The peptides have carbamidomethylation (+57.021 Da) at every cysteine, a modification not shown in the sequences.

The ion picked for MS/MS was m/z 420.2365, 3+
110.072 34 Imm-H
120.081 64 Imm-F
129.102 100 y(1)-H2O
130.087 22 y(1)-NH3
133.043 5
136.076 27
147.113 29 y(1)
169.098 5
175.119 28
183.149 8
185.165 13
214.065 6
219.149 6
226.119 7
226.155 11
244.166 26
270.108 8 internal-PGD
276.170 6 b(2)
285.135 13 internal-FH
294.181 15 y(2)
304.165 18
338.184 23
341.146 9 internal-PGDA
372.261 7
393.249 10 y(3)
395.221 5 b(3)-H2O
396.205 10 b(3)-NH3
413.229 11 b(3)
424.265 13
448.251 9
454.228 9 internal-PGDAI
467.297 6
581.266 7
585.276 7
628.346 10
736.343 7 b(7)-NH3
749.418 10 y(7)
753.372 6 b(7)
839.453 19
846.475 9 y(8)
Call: KFHPGDAIVFK [99%]
Modifications: none; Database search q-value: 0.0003; Measured neutral mass: 1257.688 Da

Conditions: The sample is from Brachypodium distachyon. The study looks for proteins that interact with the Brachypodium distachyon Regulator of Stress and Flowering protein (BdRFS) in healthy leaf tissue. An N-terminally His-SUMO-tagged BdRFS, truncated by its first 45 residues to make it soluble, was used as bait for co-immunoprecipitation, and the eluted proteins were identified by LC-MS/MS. Recorded for this sample: material: leaf; health: healthy; extract: co-immunoprecipitation eluate, in-gel trypsin digest. The protein sample was treated with trypsin for digestion. Measured on Q Exactive HF. Note that fragments of known charge are reported as if singly charged.